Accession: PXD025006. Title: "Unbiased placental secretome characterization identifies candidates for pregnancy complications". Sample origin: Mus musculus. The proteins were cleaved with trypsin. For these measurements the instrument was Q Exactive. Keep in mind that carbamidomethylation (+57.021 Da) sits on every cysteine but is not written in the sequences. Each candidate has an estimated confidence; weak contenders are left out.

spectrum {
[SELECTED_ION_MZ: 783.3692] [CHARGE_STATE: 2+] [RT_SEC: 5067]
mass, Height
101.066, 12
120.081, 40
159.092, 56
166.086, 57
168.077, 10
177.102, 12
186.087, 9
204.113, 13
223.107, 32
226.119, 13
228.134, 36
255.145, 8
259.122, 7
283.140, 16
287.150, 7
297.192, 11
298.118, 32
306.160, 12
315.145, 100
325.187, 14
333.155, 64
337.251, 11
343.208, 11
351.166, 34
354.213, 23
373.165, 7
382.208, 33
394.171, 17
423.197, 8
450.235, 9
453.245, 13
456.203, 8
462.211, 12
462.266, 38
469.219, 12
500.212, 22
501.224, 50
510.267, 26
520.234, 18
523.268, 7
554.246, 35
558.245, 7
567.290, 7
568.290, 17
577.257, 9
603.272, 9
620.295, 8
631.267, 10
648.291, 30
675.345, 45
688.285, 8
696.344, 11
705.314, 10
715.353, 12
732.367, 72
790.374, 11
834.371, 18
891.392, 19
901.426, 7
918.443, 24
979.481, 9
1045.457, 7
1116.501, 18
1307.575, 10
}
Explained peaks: 166.09 y1 +F, 223.11 y2 +G, 351.17 y3 +Q, 450.24 y4 +V, 675.35 y7 +PGA, 732.37 y8 +G, 918.44 y9 +W, 315.15 b2 +WQ, 501.22 b3 +W, 648.29 b4 +F, 834.37 b5 +W, 891.39 b6 +G, 1045.46 b8 +PG, 1116.50 b9 +A, 333.16 y3-H2O, 901.43 y9-NH3, 298.12 b2-NH3, 631.27 b4-NH3, 287.15 a2, 620.30 a4, 186.09 int QG, 226.12 int PGA, 228.13 int VQ, 283.14 int GPGA, 325.19 int PGAV, 453.25 int PGAVQ, 462.21 int QWF, 510.27 int PGAVQG, 520.23 int WFW, 577.26 int WFWG, 120.08 imm. F, 159.09 imm. W
Proposed sequence: WQWFWGPGAVQGF, confident, 99%
Modified residues: none; Elemental formula: C80H96N18O16; Calculated mass: 1564.7252 Da; Precursor error: -0.8 ppm; Organism: Mus musculus; Neutral mass: 1564.724 Da; Termini: one end was not made by the enzyme; Stretches of unproven order: W1-Q2, P7-G8